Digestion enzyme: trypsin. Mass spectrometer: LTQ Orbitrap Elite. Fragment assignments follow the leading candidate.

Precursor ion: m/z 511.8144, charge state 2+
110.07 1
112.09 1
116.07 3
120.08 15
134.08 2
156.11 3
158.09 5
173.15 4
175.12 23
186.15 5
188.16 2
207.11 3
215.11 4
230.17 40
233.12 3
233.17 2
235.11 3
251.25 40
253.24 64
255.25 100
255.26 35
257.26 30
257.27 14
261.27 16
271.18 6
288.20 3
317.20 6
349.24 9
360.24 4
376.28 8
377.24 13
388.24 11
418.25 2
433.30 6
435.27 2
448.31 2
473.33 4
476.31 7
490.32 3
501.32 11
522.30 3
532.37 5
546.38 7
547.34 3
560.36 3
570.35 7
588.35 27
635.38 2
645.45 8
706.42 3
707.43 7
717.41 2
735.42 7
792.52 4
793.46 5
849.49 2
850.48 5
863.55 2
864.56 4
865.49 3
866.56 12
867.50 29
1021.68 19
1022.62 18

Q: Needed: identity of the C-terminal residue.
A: R, that is, arginine.

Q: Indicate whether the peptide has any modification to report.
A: Yes. To be listed: a TMT 6/10/11-plex tag on the N-terminus.

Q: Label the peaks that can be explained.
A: 175.12 y1, 288.20 y2, 435.27 y3, 522.30 y4, 635.38 y5, 706.42 y6, 317.20 b1, 388.24 b2, 501.32 b3, 588.35 b4, 735.42 b5, 158.09 y1-NH3, 271.18 y2-NH3, 418.25 y3-NH3, 570.35 b4-H2O, 717.41 b5-H2O, 360.24 a2, 473.33 a3, 560.36 a4, 707.43 a5, 1022.62 precursor, 112.09 imm. R-NH3, 120.08 imm. F, 230.17 tag ion

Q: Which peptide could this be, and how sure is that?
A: {"(tmt)-SAISFLR": "99%"}

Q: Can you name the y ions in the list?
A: y1, y2, y3, y4, y5 and y6.

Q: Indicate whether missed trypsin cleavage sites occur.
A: No missed sites.